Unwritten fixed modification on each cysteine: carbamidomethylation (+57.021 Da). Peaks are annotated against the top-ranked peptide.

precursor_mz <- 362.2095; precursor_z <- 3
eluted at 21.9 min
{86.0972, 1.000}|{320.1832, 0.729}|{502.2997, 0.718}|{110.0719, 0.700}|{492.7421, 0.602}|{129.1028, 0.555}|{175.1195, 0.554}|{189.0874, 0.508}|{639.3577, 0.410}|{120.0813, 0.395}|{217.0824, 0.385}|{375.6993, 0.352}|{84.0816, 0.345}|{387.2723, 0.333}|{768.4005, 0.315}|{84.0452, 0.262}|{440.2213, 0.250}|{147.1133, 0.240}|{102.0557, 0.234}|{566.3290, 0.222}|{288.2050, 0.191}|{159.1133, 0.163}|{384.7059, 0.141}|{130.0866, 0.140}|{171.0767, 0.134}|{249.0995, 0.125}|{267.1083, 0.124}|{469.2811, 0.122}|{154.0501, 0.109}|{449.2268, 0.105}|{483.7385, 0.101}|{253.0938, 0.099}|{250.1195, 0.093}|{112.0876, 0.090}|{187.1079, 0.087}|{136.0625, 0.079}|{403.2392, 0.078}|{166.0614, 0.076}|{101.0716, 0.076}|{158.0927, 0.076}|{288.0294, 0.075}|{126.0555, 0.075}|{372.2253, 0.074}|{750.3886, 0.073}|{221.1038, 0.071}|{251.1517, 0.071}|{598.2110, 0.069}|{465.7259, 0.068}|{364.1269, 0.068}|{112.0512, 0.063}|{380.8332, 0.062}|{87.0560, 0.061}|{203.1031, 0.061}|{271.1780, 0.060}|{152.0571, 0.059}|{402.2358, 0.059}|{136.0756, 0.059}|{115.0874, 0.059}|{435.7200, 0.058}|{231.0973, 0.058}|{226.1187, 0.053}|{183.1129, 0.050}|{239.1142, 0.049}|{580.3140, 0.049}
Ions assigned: no ion series assigned
ID: no reliable match

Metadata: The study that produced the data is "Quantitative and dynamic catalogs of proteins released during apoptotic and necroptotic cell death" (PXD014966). Origin (species): Homo sapiens. The sample: time: 3 h; method: label-free. Cleaved with trypsin. The fragmentation method was HCD.